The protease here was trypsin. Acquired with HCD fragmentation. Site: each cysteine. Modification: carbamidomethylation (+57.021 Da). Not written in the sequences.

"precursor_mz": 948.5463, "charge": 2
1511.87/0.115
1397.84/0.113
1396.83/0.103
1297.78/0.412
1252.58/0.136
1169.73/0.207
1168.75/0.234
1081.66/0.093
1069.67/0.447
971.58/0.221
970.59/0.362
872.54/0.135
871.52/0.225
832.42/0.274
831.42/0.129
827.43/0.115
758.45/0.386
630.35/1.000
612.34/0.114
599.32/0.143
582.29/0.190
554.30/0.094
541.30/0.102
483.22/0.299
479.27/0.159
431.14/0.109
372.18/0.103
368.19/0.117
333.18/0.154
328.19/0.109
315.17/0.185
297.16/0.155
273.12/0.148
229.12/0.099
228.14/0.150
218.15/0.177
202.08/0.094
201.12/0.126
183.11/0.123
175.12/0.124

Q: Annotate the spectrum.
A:
201.12 → y2-NH3
202.08 → internal NS
218.15 → y2
228.14 → b2
229.12 → internal VE
273.12 → internal NSA
297.16 → b3-H2O
315.17 → b3
328.19 → internal VEV
333.18 → y3
368.19 → b4-H2O
483.22 → b5-NH3
582.29 → b6-NH3
599.32 → b6
612.34 → y6-H2O
630.35 → y6
758.45 → y7
827.43 → b8
871.52 → y8
970.59 → y9
1069.67 → y10
1297.78 → y12
1396.83 → y13

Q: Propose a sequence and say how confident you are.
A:
- LNSANVEVVVIKPTVDAK: 99%

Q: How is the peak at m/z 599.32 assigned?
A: At m/z 599.32: b6, corresponding to the first 6 residues (LNSANV), charge 1+.

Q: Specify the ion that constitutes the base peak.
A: m/z 630.35, ion y6, the last 6 residues (PTVDAK), charge 1+.

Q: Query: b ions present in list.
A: b2, b3, b6 and b8.